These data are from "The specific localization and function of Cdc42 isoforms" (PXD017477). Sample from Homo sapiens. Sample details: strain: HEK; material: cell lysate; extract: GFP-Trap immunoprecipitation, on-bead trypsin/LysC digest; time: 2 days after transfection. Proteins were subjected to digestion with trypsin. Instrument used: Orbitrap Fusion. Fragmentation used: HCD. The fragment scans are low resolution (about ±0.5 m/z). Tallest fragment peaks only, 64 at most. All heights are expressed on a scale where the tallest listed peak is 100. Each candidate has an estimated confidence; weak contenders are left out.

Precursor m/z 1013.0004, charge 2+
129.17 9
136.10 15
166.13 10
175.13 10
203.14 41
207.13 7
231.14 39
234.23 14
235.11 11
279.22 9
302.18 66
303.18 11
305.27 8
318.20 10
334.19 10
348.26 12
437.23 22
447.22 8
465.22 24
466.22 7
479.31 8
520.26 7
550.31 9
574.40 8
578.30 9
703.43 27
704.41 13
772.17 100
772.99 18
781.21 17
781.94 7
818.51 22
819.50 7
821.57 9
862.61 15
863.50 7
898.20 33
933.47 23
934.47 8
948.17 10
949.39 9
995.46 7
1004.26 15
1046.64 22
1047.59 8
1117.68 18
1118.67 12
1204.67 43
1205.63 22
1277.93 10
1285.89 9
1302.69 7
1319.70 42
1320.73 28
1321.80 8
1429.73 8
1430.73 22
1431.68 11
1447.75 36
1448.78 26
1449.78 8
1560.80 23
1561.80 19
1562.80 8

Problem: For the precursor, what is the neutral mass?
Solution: With 1.00728 as the proton mass, (m/z − 1.00728) × 2 = 2023.986 Da.

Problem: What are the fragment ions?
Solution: {"234.23": "y2", "305.27": "y3", "574.40": "y5", "703.43": "y6", "818.51": "y7", "933.47": "y8", "1046.64": "y9", "1117.68": "y10", "1204.67": "y11", "1319.70": "y12", "1447.75": "y13", "1560.80": "y14", "781.21": "y14++", "862.61": "y15++", "898.20": "y16++", "231.14": "b2", "302.18": "b3", "465.22": "b4", "578.30": "b5", "821.57": "b7", "129.17": "y1-H2O", "1302.69": "y12-NH3", "1429.73": "y13-H2O", "1430.73": "y13-NH3", "772.17": "y14-H2O++", "447.22": "b4-H2O", "203.14": "a2", "437.23": "a4", "550.31": "a5", "1004.26": "parent-H2O++", "136.10": "Imm-Y", "466.22": "b4 13C", "704.41": "y6 13C", "819.50": "y7 13C", "934.47": "y8 13C", "1047.59": "y9 13C", "1118.67": "y10 13C", "1205.63": "y11 13C", "1320.73": "y12 13C", "1431.68": "y13-NH3 13C", "1448.78": "y13 13C", "1561.80": "y14 13C"}

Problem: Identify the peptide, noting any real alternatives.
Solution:
  MVAYLQDSALDDERLASK - very strong, 99%

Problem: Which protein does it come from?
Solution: GRB10-interacting GYF protein 2 (GIGYF2, Q6Y7W6), residues 498 to 515.

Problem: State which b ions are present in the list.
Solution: b2, b3, b4, b5 and b7.

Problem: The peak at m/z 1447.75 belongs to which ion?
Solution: Identity of m/z 1447.75: y13 - the last 13 residues (QDSALDDERLASK), charge 1+.

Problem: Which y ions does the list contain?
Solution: y2, y3, y5, y6, y7, y8, y9, y10, y11, y12, y13, y14, y15 and y16.